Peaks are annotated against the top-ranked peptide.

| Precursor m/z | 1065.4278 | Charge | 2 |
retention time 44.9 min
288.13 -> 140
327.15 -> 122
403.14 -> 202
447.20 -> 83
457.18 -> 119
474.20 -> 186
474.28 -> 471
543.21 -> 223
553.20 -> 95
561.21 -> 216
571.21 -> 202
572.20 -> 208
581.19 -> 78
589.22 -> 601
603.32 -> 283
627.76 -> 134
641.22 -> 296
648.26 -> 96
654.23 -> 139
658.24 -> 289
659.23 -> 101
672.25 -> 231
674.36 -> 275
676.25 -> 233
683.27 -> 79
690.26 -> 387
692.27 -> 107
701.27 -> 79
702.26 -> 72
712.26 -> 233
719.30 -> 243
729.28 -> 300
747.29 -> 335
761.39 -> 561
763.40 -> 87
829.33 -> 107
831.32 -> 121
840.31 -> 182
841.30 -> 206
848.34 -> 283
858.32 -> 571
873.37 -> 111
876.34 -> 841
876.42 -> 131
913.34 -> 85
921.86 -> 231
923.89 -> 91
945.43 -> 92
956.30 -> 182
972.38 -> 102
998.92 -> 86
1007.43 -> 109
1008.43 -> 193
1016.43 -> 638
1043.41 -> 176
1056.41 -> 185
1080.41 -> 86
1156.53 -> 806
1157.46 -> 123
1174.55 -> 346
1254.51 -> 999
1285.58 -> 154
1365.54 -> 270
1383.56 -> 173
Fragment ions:
  474.28 y3 +WIR
  603.32 y4 +E
  674.36 y5 +A
  761.39 y6 +S
  876.42 y7 +D
  1043.41 y8 +S(+79.97)
  1157.46 y9 +N
  1254.51 y10 +P
  627.76 y10^2
  1383.56 y11 +E
  692.27 y11^2
  921.86 y16^2
  972.38 y17^2 +T
  288.13 b2 +WT
  474.20 b4 +GE
  589.22 b5 +D
  676.25 b6 +S
  747.29 b7 +A
  876.34 b8 +E
  945.43 y8-H3PO4
  1156.53 y10-H3PO4
  1285.58 y11-H3PO4
  1365.54 y11-H2O
  683.27 y11-H2O^2
  913.34 y16-NH3^2
  327.15 b3-H2O
  571.21 b5-H2O
  658.24 b6-H2O
  729.28 b7-H2O
  858.32 b8-H2O
  648.26 a6
  719.30 a7
  848.34 a8
  1016.43 p-H3PO4^2
  1056.41 p-H2O^2
  403.14 int. TGED
Likeliest peptide: WTGEDSAEPNS(+79.97)DSAEWIR
Estimated confidence: 0.99
Precursor error: +1.7 ppm | Bond coverage: 14 of 17 | Measured neutral mass: 2128.841 Da

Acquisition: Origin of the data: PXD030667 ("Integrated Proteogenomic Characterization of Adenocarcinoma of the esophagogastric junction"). The biological source of the sample is Homo sapiens. Proteolytic enzyme: trypsin. Tandem mass spectra were obtained on autoflex.